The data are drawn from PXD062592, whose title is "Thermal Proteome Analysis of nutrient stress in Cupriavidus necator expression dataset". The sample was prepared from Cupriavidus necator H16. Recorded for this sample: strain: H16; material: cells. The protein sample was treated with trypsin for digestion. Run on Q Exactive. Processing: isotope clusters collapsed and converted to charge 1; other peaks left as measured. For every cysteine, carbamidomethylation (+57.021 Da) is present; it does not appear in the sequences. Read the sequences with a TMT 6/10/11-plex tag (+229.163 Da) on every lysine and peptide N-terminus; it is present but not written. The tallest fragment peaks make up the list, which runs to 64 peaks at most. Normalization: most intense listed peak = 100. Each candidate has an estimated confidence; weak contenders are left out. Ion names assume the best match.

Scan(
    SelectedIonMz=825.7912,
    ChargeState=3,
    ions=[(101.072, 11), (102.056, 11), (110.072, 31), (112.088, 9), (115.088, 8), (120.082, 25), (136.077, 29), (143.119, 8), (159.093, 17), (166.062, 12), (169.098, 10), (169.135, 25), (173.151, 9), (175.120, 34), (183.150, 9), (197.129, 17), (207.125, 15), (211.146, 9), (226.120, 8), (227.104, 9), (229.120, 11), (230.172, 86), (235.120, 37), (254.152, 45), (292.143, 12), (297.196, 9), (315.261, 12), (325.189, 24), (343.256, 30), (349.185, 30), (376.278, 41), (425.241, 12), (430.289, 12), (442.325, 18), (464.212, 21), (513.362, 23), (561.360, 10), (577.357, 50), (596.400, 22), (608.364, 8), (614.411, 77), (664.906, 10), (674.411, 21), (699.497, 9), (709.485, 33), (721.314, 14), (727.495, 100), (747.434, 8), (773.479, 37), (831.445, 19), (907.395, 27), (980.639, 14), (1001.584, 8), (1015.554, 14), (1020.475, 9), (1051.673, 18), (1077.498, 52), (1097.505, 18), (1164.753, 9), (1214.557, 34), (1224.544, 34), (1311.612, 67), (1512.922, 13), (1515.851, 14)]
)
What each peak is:
y1 +R: 175.120
y3 +SS: 349.185
y4 +D: 464.212
y7 +AAD: 721.314
y8 +W: 907.395
y9 +I: 1020.475
y10 +G: 1077.498
y11 +H: 1214.557
y12 +P: 1311.612
b1 +L: 343.256
b2 +V: 442.325
b3 +A: 513.362
b4 +T: 614.411
b5 +I: 727.495
b8 +PVG: 980.639
b9 +A: 1051.673
b10 +L: 1164.753
b4-H2O: 596.400
b5-H2O: 709.485
a1: 315.261
a5: 699.497
int. PV-CO: 169.135
int. IP-CO: 183.150
int. PV: 197.129
int. PH-CO: 207.125
int. IP: 211.146
int. PH: 235.120
int. PVG: 254.152
int. PHG: 292.143
int. PVGA: 325.189
H immonium: 110.072
R-NH3 immonium: 112.088
W immonium: 159.093
intact tag: 230.172
Rank 1: LVATIPVGALPHGIWAADDSSR
Estimated probability: 99%
Elemental formula: C109[13C]4H180N29[15N]O32; Calculated monoisotopic mass: 2474.3484 Da; Precursor mass error: +1.3 ppm; Bond coverage: 16 of 21; From protein: YncE family protein (H16_B1303, Q0K1N1); Location: 273-294; Taxon: Cupriavidus necator; Observed mass: 2474.352 Da; Order not shown by the fragments: P6-G8, A16-D18